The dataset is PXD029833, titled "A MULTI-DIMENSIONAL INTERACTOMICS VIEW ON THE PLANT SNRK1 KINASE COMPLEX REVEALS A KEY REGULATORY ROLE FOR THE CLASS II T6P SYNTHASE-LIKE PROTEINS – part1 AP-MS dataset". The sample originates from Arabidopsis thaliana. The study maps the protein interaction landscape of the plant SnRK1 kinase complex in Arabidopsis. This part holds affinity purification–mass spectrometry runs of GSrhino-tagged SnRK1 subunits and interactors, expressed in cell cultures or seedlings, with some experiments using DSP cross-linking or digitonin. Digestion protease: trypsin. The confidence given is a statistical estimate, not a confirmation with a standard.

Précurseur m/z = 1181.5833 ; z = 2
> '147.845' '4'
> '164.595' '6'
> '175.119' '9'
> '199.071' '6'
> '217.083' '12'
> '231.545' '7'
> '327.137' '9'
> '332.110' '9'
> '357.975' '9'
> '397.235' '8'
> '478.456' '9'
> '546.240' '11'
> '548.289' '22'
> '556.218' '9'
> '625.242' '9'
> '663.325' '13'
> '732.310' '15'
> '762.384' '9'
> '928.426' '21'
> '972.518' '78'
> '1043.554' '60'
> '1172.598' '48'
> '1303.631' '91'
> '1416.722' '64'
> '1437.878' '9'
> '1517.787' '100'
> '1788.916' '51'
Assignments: 1517.787 [y13], 1303.631 [y11], 972.518 [y8], 1416.722 [y12], 1043.554 [y9], 1788.916 [y16], 1172.598 [y10], 548.289 [y4], 928.426 [b9-H2O], 732.310 [b7], 663.325 [y5], 217.083 [a2], 762.384 [y6], 556.218 [b5-H2O], 332.110 [b3], 175.119 [y1]
Sequence: EDSELSALTLMEAPLVDMEIR 0.99
Formula: C100H168N24O37S2
Theoretical neutral mass: 2361.1444 Da
Error: +3.3 ppm
Share of listed intensity explained: 88%
Bonds covered: 13 of 20
Order not shown by the fragments: E1-S3, E4-L5, S6-A7, P14-L15, M18-I20